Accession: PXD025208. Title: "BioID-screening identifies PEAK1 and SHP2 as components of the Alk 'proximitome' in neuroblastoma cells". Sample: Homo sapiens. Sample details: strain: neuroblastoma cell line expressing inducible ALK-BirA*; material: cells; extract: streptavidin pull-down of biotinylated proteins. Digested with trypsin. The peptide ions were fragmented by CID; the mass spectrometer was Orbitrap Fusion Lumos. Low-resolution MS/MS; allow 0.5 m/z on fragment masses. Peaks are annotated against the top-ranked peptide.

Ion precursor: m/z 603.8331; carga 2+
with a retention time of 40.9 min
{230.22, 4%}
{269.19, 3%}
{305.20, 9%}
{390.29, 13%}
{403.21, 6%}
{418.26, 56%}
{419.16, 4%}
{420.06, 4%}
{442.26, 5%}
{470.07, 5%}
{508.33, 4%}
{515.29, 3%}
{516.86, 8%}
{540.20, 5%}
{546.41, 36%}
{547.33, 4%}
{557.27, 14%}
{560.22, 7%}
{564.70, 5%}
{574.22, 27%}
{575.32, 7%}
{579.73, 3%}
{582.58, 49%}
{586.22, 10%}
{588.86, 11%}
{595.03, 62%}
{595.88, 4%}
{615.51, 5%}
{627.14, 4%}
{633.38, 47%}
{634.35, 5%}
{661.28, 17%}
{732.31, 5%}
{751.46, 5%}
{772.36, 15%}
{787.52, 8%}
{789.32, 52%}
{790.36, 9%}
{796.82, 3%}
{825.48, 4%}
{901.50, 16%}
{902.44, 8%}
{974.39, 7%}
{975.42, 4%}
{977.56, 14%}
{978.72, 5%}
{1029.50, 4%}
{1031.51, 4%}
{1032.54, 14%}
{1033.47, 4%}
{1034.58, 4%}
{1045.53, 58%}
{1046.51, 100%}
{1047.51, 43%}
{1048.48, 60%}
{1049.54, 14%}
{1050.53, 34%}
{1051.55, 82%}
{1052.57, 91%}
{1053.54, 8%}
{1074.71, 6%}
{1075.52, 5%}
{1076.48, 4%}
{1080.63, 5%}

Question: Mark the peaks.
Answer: a1 390.29, y3-17 403.21, b1 418.26, b1 M+1 419.16, y3 420.06, b2 546.41, b2 M+1 547.33, y5-17 557.27, y5 574.22, y5 M+1 575.32, prec-18^2 595.03, b3-18 615.51, b3 633.38, b3 M+1 634.35, y6 661.28, y7-17 772.36, b5 787.52, y7 789.32, y7 M+1 790.36, b6 901.50, b6 M+1 902.44, b7 1032.54, b7 M+1 1033.47

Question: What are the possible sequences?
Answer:
  (tmtpro)-LQSPGNMR: confident

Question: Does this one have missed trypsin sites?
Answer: No missed cleavages.

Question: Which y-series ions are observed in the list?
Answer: y3, y5, y6 and y7.

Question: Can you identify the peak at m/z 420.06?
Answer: m/z 420.06 is assigned as y3, that is, the last 3 residues (NMR), charge 1+.